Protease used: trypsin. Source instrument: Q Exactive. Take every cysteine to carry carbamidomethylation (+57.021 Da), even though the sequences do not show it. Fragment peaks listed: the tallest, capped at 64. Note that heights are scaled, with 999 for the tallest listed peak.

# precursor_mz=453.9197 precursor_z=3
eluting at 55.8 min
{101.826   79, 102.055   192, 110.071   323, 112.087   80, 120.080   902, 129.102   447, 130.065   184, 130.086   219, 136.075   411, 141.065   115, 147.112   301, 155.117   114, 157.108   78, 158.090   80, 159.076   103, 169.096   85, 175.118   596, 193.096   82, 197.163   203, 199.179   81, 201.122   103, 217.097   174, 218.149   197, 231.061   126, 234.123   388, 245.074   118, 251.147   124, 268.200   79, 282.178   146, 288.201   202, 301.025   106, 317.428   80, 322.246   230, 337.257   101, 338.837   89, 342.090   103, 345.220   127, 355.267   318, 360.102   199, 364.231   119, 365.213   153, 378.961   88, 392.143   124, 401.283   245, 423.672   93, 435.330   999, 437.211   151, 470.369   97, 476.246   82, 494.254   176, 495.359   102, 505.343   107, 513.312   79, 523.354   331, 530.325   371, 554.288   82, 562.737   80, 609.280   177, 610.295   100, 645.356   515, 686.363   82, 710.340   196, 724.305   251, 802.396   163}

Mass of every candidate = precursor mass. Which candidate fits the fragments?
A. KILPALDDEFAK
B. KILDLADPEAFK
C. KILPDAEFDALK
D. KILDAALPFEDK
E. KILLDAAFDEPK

Answer: A

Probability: 0.99
Fragment assignments: imm(F) at 120.080, y1-H2O at 129.102, b5 at 523.354, b3 at 355.267, y1 at 147.112, y6 at 724.305, y1-NH3 at 130.086, internal DDE at 360.102, y2 at 218.149, imm(E) at 102.055, y5 at 609.280, y4 at 494.254, y3 at 365.213, internal LPA at 282.178, internal DEF at 392.143, b5-H2O at 505.343, y2-NH3 at 201.122, internal DDE-H2O at 342.090, a5 at 495.359, b3-H2O at 337.257, y4-H2O at 476.246